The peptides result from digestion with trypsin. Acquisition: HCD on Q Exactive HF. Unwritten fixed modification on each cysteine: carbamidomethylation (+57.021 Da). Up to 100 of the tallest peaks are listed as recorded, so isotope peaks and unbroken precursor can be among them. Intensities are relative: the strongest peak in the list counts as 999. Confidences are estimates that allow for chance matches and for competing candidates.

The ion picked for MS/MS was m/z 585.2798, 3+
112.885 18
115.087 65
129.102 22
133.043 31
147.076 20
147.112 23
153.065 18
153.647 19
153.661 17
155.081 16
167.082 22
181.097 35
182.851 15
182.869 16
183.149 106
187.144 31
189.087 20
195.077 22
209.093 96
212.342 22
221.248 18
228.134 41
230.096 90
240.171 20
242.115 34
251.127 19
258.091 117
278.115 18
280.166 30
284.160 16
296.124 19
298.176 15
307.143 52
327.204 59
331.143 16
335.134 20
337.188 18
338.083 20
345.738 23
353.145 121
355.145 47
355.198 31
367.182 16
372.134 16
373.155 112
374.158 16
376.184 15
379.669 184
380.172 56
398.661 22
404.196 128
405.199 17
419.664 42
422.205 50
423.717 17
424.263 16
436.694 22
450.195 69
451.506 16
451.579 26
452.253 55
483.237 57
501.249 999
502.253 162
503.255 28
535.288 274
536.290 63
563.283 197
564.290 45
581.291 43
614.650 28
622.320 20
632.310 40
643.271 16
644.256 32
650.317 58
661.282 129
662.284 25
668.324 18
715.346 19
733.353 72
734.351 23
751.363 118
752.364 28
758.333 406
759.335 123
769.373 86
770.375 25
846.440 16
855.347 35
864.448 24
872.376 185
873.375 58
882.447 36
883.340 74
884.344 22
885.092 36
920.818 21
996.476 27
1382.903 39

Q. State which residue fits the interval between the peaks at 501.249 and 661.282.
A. The match is cysteine (C) with carbamidomethylation: gap 160.033, residue mass 160.031.

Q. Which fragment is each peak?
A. 147.112 [y1], 307.143 [y2], 404.196 [y3], 501.249 [y4], 251.127 [y4^2+], 661.282 [y5], 331.143 [y5^2+], 758.333 [y6], 379.669 [y6^2+], 872.376 [y7], 436.694 [y7^2+], 581.291 [b6], 668.324 [b7], 769.373 [b8], 129.102 [y1-18], 483.237 [y4-18], 644.256 [y5-17], 855.347 [y7-17], 209.093 [b2-18], 296.124 [b3-18], 353.145 [b4-18], 450.195 [b5-18], 563.283 [b6-18], 650.317 [b7-18], 751.363 [b8-18], 864.448 [b9-18], 155.081 [internal GP], 189.087 [internal ST], 228.134 [internal IN], 230.096 [internal PC-28], 242.115 [internal PSG], 258.091 [internal PC], 280.166 [internal PIS-18], 298.176 [internal PIS], 355.145 [internal PCP], 355.198 [internal SGPI], 372.134 [internal NPC], 452.253 [internal PSGPI], 133.043 [imm(C(cam))], 380.172 [y6^2+ iso1], 405.199 [y3 iso1], 502.253 [y4 iso1], 503.255 [y4 iso2], 564.290 [b6-18 iso1], 662.284 [y5 iso1], 752.364 [b8-18 iso1], 759.335 [y6 iso1], 770.375 [b8 iso1], 873.375 [y7 iso1]

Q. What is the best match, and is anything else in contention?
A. {"EPSGPISTINPCPPCK": "firm, 99%"}

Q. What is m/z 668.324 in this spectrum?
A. The identity of the m/z 668.324 peak is b7: the first 7 residues (EPSGPIS), charge 1+.

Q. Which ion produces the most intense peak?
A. m/z 501.249 is labelled y4, which refers to the last 4 residues (PPCK), charge 1+.

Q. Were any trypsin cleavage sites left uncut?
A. No missed sites.

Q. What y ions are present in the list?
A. y1, y2, y3, y4, y5, y6 and y7.